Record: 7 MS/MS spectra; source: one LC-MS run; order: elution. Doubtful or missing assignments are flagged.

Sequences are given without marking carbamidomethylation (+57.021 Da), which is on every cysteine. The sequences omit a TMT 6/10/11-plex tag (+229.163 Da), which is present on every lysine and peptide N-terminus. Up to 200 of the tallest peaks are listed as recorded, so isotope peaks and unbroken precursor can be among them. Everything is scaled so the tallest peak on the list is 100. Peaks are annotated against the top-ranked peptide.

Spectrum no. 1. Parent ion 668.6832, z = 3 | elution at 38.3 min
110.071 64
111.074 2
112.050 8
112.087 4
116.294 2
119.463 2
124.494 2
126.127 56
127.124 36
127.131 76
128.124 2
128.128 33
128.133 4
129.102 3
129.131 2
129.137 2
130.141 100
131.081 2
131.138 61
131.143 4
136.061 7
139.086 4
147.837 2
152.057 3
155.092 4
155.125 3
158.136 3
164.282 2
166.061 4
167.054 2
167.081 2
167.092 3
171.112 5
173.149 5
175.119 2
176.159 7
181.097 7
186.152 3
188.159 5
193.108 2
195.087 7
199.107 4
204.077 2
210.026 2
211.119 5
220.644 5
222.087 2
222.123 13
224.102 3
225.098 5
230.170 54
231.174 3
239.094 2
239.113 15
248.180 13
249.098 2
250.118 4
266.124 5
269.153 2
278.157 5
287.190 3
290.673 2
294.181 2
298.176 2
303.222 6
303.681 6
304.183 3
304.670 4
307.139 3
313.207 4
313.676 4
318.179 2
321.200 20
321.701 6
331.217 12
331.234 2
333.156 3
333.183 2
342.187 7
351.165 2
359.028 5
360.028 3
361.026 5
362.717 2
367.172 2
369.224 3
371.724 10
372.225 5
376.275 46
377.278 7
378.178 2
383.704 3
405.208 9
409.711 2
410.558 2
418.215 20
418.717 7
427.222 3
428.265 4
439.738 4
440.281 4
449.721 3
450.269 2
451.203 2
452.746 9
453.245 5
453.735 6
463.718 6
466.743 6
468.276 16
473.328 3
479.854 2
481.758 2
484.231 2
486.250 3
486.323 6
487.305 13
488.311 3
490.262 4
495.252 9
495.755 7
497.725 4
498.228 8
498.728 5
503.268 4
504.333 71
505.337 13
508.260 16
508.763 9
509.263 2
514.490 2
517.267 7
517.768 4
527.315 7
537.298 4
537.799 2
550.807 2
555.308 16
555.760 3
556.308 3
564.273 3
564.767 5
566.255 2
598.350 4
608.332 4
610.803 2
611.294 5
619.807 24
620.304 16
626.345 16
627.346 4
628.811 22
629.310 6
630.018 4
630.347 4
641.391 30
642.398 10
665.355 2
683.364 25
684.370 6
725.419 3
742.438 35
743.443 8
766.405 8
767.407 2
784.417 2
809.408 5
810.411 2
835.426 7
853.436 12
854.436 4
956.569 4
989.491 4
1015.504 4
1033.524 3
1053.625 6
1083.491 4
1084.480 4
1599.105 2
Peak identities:
- 376.275: y(1) +K
- 504.333: y(2) +Q
- 641.391: y(3) +H
- 321.200: y(3)++
- 742.438: y(4) +T
- 371.724: y(4)++
- 428.265: y(5)++ +I
- 956.569: y(6) +T
- 1053.625: y(7) +P
- 527.315: y(7)++
- 331.217: b(1) +T
- 468.276: b(2) +H
- 555.308: b(3) +S
- 278.157: b(3)++
- 626.345: b(4) +A
- 313.676: b(4)++
- 683.364: b(5) +G
- 342.187: b(5)++
- 486.323: y(2)-H2O
- 487.305: y(2)-NH3
- 725.419: y(4)-NH3
- 362.717: y(4)-H2O++
- 450.269: b(2)-H2O
- 537.298: b(3)-H2O
- 269.153: b(3)-H2O++
- 608.332: b(4)-H2O
- 304.670: b(4)-H2O++
- 665.355: b(5)-H2O
- 333.183: b(5)-H2O++
- 766.405: b(6)-H3PO4
- 383.704: b(6)-H3PO4++
- 853.436: b(7)-H3PO4
- 427.222: b(7)-H3PO4++
- 566.255: b(9)-H2O++
- 303.222: a(1)
- 440.281: a(2)
- 598.350: a(4)
- 171.112: internal PT-CO
- 181.097: internal PT-H2O
- 199.107: internal PT
- 211.119: internal TH-CO
- 225.098: internal HS
- 239.113: internal TH
- 266.124: internal HQ
- 367.172: internal THQ
- 453.245: internal TITH
- 110.071: imm. H
- 230.170: intact tag
- 126.127: reporter ion
- 127.124: reporter ion
- 127.131: reporter ion
- 128.124: reporter ion
- 128.128: reporter ion
- 128.133: reporter ion
- 129.131: reporter ion
- 129.137: reporter ion
- 130.141: reporter ion
- 131.138: reporter ion
- 131.143: reporter ion
- 111.074: imm. H isotope
- 231.174: intact tag isotope
- 321.701: y(3)++ isotope
- 372.225: y(4)++ isotope
- 377.278: y(1) isotope
- 488.311: y(2)-NH3 isotope
- 505.337: y(2) isotope
- 556.308: b(3) isotope
- 627.346: b(4) isotope
- 642.398: y(3) isotope
- 684.370: b(5) isotope
- 743.443: y(4) isotope
- 767.407: b(6)-H3PO4 isotope
- 854.436: b(7)-H3PO4 isotope
Top hit: THSAGT(ph)SPTITHQK
Estimated confidence: medium, 65%
Could also be: THSAGTS(ph)PTITHQK, very low, 30%
These differ only in where the modification sits.
Precursor neutral mass: 2003.028 Da

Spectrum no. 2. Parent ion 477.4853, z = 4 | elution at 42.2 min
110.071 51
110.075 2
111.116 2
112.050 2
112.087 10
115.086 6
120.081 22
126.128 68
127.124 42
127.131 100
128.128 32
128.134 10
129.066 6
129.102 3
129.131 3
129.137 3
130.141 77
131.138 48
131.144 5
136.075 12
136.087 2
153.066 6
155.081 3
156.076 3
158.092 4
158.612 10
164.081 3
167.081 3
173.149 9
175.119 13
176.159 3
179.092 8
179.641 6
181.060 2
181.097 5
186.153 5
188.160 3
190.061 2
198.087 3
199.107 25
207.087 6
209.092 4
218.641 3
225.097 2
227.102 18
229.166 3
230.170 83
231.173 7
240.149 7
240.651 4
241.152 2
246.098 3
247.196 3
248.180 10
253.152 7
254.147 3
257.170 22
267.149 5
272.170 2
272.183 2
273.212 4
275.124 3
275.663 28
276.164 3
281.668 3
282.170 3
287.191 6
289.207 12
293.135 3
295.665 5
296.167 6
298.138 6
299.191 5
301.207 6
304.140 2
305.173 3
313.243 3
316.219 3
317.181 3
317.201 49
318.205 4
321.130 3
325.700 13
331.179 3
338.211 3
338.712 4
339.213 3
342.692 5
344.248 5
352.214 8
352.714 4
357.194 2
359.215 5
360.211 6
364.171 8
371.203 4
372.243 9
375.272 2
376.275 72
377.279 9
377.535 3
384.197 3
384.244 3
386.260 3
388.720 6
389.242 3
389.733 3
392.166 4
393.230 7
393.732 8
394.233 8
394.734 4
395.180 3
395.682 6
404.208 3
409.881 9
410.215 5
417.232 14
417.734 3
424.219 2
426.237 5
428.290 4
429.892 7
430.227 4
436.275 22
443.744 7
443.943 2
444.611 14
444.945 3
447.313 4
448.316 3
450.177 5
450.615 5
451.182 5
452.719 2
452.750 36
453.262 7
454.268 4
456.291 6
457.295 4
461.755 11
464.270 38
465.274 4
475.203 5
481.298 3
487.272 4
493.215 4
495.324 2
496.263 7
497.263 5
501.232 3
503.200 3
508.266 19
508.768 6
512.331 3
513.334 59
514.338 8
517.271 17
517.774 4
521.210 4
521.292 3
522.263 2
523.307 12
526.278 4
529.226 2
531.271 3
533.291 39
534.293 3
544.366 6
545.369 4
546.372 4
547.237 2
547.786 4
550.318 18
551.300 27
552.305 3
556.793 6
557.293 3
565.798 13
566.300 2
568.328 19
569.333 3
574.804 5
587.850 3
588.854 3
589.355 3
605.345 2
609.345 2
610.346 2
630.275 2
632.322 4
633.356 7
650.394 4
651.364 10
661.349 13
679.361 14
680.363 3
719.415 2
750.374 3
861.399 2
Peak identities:
- 376.275: y(1) +K
- 513.334: y(2) +H
- 257.170: y(2)++
- 650.394: y(3) +H
- 325.700: y(3)++
- 317.201: b(1) +S
- 464.270: b(2) +F
- 551.300: b(3) +S
- 679.361: b(4) +Q
- 495.324: y(2)-H2O
- 719.415: y(4)-H3PO4
- 360.211: y(4)-H3PO4++
- 388.720: y(5)-H3PO4++
- 417.232: y(6)-H3PO4++
- 452.750: y(7)-H3PO4++
- 517.271: y(8)-H3PO4++
- 565.798: y(9)-H3PO4++
- 533.291: b(3)-H2O
- 661.349: b(4)-H2O
- 289.207: a(1)
- 436.275: a(2)
- 523.307: a(3)
- 651.364: a(4)
- 129.066: internal AG
- 199.107: internal PE-CO
- 209.092: internal PE-H2O
- 227.102: internal PE
- 275.124: internal HH
- 298.138: internal PEA
- 110.071: imm. H
- 120.081: imm. F
- 230.170: intact tag
- 126.128: reporter ion
- 127.124: reporter ion
- 127.131: reporter ion
- 128.128: reporter ion
- 128.134: reporter ion
- 129.131: reporter ion
- 129.137: reporter ion
- 130.141: reporter ion
- 131.138: reporter ion
- 131.144: reporter ion
- 231.173: intact tag isotope
- 318.205: b(1) isotope
- 377.279: y(1) isotope
- 417.734: y(6)-H3PO4++ isotope
- 465.274: b(2) isotope
- 514.338: y(2) isotope
- 517.774: y(8)-H3PO4++ isotope
- 534.293: b(3)-H2O isotope
- 552.305: b(3) isotope
- 566.300: y(9)-H3PO4++ isotope
- 680.363: b(4) isotope
Top hit: SFSQPEAGGS(ph)HHK
Estimated confidence: high, 99%
Molecular formula: C74[13C]8H126N21[15N]2O27P
Bond coverage: 7 of 12
Precursor neutral mass: 1905.912 Da

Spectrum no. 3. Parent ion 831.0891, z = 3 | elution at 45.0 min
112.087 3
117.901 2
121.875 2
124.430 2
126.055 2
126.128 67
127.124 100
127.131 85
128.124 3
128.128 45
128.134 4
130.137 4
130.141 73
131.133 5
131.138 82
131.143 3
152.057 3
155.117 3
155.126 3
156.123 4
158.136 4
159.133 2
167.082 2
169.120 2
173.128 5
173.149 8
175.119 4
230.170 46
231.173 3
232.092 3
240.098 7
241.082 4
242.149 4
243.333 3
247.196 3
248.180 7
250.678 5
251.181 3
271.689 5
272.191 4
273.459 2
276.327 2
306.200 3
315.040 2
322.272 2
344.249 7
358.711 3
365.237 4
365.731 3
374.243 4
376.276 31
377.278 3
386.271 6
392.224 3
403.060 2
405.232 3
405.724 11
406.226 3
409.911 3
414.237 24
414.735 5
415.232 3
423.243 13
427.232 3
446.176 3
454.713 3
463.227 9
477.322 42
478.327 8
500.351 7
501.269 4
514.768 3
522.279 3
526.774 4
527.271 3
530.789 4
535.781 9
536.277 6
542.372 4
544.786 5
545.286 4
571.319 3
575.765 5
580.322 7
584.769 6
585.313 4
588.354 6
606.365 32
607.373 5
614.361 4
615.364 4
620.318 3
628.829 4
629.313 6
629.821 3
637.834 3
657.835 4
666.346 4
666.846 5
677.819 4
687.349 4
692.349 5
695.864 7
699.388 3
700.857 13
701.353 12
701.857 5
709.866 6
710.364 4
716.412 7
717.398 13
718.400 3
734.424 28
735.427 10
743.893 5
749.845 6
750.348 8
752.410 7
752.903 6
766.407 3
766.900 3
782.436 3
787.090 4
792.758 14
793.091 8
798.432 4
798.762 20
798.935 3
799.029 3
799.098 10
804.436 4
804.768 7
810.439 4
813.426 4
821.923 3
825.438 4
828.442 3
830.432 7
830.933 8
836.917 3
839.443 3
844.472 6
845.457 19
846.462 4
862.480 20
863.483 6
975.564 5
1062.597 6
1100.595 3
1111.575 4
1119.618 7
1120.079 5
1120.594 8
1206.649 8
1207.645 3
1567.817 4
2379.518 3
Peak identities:
- 376.276: y(1) +K
- 477.322: y(2) +T
- 606.365: y(3) +E
- 734.424: y(4) +Q
- 862.480: y(5) +Q
- 975.564: y(6) +L
- 1062.597: y(7) +S
- 1119.618: y(8) +G
- 1206.649: y(9) +S
- 386.271: b(1) +R
- 542.372: b(2) +R
- 271.689: b(2)++
- 463.227: b(5)++ +S(ph)TD
- 588.354: y(3)-H2O
- 716.412: y(4)-H2O
- 717.398: y(4)-NH3
- 358.711: y(4)-H2O++
- 844.472: y(5)-H2O
- 845.457: y(5)-NH3
- 692.349: b(3)-NH3
- 306.200: b(3)-H3PO4++
- 414.237: b(5)-H3PO4++
- 454.713: b(5)-NH3++
- 501.269: b(7)-H3PO4++
- 544.786: b(8)-H3PO4++
- 584.769: b(8)-H2O++
- 637.834: b(10)-H3PO4++
- 677.819: b(10)-H2O++
- 666.346: b(11)-H3PO4++
- 709.866: b(12)-H3PO4++
- 749.845: b(12)-H2O++
- 766.407: b(13)-H3PO4++
- 798.432: precursor-H3PO4+++
- 232.092: internal SGS
- 242.149: internal LQ
- 112.087: imm. R-NH3
- 230.170: intact tag
- 126.128: reporter ion
- 127.124: reporter ion
- 127.131: reporter ion
- 128.124: reporter ion
- 128.128: reporter ion
- 128.134: reporter ion
- 130.137: reporter ion
- 130.141: reporter ion
- 131.133: reporter ion
- 131.138: reporter ion
- 131.143: reporter ion
- 231.173: intact tag isotope
- 377.278: y(1) isotope
- 414.735: b(5)-H3PO4++ isotope
- 478.327: y(2) isotope
- 545.286: b(8)-H3PO4++ isotope
- 607.373: y(3) isotope
- 666.846: b(11)-H3PO4++ isotope
- 710.364: b(12)-H3PO4++ isotope
- 718.400: y(4)-NH3 isotope
- 735.427: y(4) isotope
- 750.348: b(12)-H2O++ isotope
- 846.462: y(5)-NH3 isotope
- 863.483: y(5) isotope
- 1207.645: y(9) isotope
Top hit: RRS(ph)TDSSSVSGSLQQETK
Estimated confidence: medium, 70%
Could also be: RRSTDSS(ph)SVSGSLQQETK, very low, 15%; RRSTDS(ph)SSVSGSLQQETK, very low, 5%
These differ only in where the modification sits.
Precursor neutral mass: 2490.245 Da

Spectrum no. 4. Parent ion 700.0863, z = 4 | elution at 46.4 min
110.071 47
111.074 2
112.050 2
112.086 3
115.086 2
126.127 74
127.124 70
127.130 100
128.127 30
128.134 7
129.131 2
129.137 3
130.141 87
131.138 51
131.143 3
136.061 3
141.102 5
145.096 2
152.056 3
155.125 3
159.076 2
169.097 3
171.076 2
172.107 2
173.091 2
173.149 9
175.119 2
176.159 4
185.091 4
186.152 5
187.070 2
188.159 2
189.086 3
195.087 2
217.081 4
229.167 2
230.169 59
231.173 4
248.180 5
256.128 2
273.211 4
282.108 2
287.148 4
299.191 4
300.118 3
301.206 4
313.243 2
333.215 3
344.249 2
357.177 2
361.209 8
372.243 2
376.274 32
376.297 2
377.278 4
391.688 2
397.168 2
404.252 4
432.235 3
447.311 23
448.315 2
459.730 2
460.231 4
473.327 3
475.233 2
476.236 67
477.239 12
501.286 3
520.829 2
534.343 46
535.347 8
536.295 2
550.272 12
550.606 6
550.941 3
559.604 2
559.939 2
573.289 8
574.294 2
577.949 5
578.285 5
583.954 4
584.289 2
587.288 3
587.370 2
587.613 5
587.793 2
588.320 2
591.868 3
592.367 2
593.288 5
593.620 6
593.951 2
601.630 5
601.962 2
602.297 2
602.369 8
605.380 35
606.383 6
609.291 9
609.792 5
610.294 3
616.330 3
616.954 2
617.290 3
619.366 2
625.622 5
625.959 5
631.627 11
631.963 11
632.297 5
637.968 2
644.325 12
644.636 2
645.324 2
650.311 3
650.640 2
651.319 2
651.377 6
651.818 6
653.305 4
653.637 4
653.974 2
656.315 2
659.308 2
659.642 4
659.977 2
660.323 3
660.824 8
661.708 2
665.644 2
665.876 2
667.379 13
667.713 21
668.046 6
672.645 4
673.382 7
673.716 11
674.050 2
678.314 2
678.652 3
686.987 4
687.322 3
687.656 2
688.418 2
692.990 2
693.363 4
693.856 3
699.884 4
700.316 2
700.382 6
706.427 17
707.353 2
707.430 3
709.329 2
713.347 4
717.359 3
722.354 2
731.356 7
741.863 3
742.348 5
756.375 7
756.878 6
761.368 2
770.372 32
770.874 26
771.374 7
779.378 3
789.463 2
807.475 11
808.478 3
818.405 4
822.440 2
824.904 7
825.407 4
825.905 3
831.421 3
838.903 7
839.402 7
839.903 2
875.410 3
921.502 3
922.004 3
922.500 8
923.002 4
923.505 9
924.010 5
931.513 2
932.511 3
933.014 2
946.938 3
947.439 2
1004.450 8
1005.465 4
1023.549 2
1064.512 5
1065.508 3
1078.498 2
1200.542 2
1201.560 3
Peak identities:
- 376.274: y(1) +K
- 447.311: y(2) +A
- 534.343: y(3) +S
- 605.380: y(4) +A
- 706.427: y(5) +T
- 807.475: y(6) +T
- 922.500: y(7) +D
- 1023.549: y(8) +T
- 742.348: y(12)++
- 361.209: b(1) +M
- 476.236: b(2) +D
- 573.289: b(3) +P
- 644.325: b(4) +A
- 731.356: b(5) +S
- 875.410: b(7) +SG
- 1004.450: b(8) +E
- 609.291: b(10)++ +GR
- 707.353: b(12)++ +PV
- 587.370: y(4)-H2O
- 688.418: y(5)-H2O
- 789.463: y(6)-H2O
- 693.363: y(12)-H3PO4++
- 713.347: b(5)-H2O
- 1200.542: b(10)-NH3
- 741.863: b(13)-H3PO4++
- 770.372: b(14)-H3PO4++
- 838.903: b(15)-H3PO4++
- 946.938: b(17)-H3PO4++
- 333.215: a(1)
- 616.330: a(4)
- 141.102: internal PA-CO
- 145.096: internal TA-CO
- 159.076: internal AS
- 169.097: internal PA
- 173.091: internal TA
- 187.070: internal GE
- 189.086: internal TD-CO
- 195.087: internal GH
- 217.081: internal TD
- 256.128: internal PAS
- 110.071: imm. H
- 112.086: imm. R-NH3
- 230.169: intact tag
- 126.127: reporter ion
- 127.124: reporter ion
- 127.130: reporter ion
- 128.127: reporter ion
- 128.134: reporter ion
- 129.131: reporter ion
- 129.137: reporter ion
- 130.141: reporter ion
- 131.138: reporter ion
- 131.143: reporter ion
- 111.074: imm. H isotope
- 231.173: intact tag isotope
- 377.278: y(1) isotope
- 448.315: y(2) isotope
- 477.239: b(2) isotope
- 535.347: y(3) isotope
- 574.294: b(3) isotope
- 606.383: y(4) isotope
- 609.792: b(10)++ isotope
- 610.294: b(10)++ 2nd isotope
- 645.324: b(4) isotope
- 707.430: y(5) isotope
- 770.874: b(14)-H3PO4++ isotope
- 771.374: b(14)-H3PO4++ 2nd isotope
- 808.478: y(6) isotope
- 839.402: b(15)-H3PO4++ isotope
- 839.903: b(15)-H3PO4++ 2nd isotope
- 923.505: y(7) isotope
- 947.439: b(17)-H3PO4++ isotope
Top hit: MDPASSGEGRPVS(ph)GHTDTTASAK
Estimated confidence: high, 99%
Molecular formula: C106[13C]8H188N31[15N]2O44PS
Bond coverage: 18 of 22
Precursor neutral mass: 2796.316 Da

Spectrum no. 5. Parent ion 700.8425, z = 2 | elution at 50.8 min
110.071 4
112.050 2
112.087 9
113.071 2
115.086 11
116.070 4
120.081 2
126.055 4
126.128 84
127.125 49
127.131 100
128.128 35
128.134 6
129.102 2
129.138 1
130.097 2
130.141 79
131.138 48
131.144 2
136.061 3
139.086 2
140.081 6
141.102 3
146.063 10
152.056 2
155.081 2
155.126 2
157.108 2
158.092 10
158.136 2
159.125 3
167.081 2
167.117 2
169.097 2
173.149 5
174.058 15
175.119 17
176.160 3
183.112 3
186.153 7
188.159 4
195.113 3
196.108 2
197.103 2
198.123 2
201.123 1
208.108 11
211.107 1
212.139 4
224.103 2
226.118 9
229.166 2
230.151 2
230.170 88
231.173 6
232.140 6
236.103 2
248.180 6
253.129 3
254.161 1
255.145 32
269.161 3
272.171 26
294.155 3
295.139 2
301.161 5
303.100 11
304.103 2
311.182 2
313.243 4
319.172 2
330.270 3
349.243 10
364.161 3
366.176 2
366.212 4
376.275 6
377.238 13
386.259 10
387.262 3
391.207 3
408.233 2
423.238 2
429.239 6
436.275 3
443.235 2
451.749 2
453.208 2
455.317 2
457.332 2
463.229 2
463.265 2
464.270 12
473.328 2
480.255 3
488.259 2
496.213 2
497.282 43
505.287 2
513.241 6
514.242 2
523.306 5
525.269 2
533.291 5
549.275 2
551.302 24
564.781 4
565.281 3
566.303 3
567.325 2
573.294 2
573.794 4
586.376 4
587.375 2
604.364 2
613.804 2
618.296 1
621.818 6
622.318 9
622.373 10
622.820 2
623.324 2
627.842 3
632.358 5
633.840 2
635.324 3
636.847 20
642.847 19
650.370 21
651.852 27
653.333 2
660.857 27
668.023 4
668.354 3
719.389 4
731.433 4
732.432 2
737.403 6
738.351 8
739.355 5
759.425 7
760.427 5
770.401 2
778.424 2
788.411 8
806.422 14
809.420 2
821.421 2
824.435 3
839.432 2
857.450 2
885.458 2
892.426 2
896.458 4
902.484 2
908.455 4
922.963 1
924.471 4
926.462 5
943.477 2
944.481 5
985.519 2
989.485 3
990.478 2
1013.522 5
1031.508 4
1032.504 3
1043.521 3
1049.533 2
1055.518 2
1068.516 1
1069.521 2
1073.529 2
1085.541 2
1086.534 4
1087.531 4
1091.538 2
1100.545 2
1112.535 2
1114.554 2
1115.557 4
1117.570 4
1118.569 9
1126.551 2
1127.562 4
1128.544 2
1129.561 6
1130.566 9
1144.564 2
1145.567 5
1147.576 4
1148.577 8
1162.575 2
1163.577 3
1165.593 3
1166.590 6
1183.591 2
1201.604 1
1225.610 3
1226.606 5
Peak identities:
- 175.119: y(1) +R
- 272.171: y(2) +P
- 497.282: y(4) +PQ
- 377.238: b(1) +F
- 464.270: b(2) +S
- 551.302: b(3) +S
- 650.370: b(4) +V
- 737.403: b(5) +S
- 157.108: y(1)-H2O
- 158.092: y(1)-NH3
- 254.161: y(2)-H2O
- 255.145: y(2)-NH3
- 480.255: y(4)-NH3
- 566.303: y(5)-H3PO4
- 653.333: y(6)-H3PO4
- 839.432: y(8)-H3PO4
- 926.462: y(9)-H3PO4
- 533.291: b(3)-H2O
- 632.358: b(4)-H2O
- 719.389: b(5)-H2O
- 806.422: b(6)-H3PO4
- 349.243: a(1)
- 436.275: a(2)
- 523.306: a(3)
- 622.373: a(4)
- 651.852: precursor-H3PO4++
- 112.087: imm. R-NH3
- 120.081: imm. F
- 230.170: intact tag
- 126.128: reporter ion
- 127.125: reporter ion
- 127.131: reporter ion
- 128.128: reporter ion
- 128.134: reporter ion
- 129.138: reporter ion
- 130.141: reporter ion
- 131.138: reporter ion
- 131.144: reporter ion
- 231.173: intact tag isotope
Top hit: FSSVSS(ph)PQPR
Estimated confidence: high, 99%
Molecular formula: C55[13C]4H95N15[15N]O21P
Bond coverage: 8 of 9
Precursor neutral mass: 1399.670 Da

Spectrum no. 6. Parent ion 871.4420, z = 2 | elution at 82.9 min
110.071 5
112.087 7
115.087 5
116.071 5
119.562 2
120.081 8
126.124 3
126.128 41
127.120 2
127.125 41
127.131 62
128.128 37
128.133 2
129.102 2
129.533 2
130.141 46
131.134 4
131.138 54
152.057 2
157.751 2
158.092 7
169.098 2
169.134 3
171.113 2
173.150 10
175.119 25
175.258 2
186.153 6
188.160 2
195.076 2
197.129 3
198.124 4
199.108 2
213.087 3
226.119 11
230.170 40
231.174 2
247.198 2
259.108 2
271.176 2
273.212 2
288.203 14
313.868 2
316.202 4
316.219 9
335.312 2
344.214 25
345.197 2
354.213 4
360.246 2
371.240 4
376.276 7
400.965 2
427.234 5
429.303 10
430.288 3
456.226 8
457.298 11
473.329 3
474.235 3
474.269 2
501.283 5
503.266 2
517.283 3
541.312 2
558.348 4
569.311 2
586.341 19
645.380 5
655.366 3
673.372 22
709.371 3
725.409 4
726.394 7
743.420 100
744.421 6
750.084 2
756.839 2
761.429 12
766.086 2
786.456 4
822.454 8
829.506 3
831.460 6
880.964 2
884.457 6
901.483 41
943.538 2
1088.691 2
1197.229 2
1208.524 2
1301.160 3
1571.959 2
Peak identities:
- 175.119: y(1) +R
- 288.203: y(2) +I
- 344.214: b(1) +N
- 457.298: b(2) +L
- 586.341: b(3) +E
- 673.372: b(4) +S
- 786.456: b(5) +I
- 901.483: b(6) +D
- 158.092: y(1)-NH3
- 271.176: y(2)-NH3
- 371.240: y(3)-H3PO4
- 743.420: y(6)-H3PO4
- 569.311: b(3)-NH3
- 655.366: b(4)-H2O
- 884.457: b(6)-NH3
- 316.219: a(1)
- 429.303: a(2)
- 558.348: a(3)
- 645.380: a(4)
- 822.454: precursor-H3PO4++
- 198.124: internal PQ-CO
- 213.087: internal DP
- 226.119: internal PQ
- 112.087: imm. R-NH3
- 120.081: imm. F
- 230.170: intact tag
- 126.124: reporter ion
- 126.128: reporter ion
- 127.120: reporter ion
- 127.125: reporter ion
- 127.131: reporter ion
- 128.128: reporter ion
- 128.133: reporter ion
- 130.141: reporter ion
- 131.134: reporter ion
- 131.138: reporter ion
- 231.174: intact tag isotope
- 744.421: y(6)-H3PO4 isotope
Top hit: NLESIDPQFT(ph)IR
Estimated confidence: high, 99%
Molecular formula: C71[13C]4H122N18[15N]O26P
Bond coverage: 8 of 11
Precursor neutral mass: 1740.869 Da

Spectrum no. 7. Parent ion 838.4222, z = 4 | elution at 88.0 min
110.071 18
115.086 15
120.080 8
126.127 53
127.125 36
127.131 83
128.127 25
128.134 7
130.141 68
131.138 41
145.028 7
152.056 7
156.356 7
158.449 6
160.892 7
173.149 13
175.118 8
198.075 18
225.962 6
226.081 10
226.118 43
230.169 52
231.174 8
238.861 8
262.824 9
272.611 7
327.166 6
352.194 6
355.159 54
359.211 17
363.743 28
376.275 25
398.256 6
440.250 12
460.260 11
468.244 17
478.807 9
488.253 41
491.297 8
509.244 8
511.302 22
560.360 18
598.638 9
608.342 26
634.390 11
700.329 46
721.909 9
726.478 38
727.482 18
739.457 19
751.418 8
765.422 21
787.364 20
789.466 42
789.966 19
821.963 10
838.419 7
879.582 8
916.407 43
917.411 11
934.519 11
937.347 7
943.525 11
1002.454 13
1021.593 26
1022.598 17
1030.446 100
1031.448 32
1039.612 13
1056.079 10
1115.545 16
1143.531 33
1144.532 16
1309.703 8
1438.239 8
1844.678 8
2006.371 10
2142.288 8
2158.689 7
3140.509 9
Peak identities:
- 376.275: y(1) +K
- 726.478: y(4) +PPR
- 363.743: y(4)++
- 359.211: b(1) +E
- 488.253: b(2) +E
- 700.329: b(4) +PD
- 787.364: b(5) +S
- 916.407: b(6) +E
- 1030.446: b(7) +N
- 1143.531: b(8) +I
- 398.256: y(5)-H3PO4++
- 1021.593: y(7)-H3PO4
- 511.302: y(7)-H3PO4++
- 608.342: y(9)-H3PO4++
- 721.909: y(11)-H3PO4++
- 765.422: y(12)-H3PO4++
- 821.963: y(13)-H3PO4++
- 460.260: a(2)
- 1002.454: a(7)
- 838.419: precursor++++
- 226.118: internal PQ
- 355.159: internal PQE
- 468.244: internal IPQE
- 110.071: imm. H
- 230.169: intact tag
- 126.127: reporter ion
- 127.125: reporter ion
- 127.131: reporter ion
- 128.127: reporter ion
- 128.134: reporter ion
- 130.141: reporter ion
- 131.138: reporter ion
- 231.174: intact tag isotope
- 727.482: y(4) isotope
- 917.411: b(6) isotope
- 1022.598: y(7)-H3PO4 isotope
- 1031.448: b(7) isotope
- 1144.532: b(8) isotope
Top hit: EEPDSENIPQELLSNLGHPES(ph)PPRK
Estimated confidence: high, 99%
Molecular formula: C136[13C]8H231N36[15N]2O51P
Bond coverage: 9 of 24
Precursor neutral mass: 3349.660 Da

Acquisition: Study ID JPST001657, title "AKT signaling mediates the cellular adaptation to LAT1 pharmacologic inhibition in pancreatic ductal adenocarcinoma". The sample comes from Homo sapiens. Protease for the digest: trypsin. MS used: Q Exactive.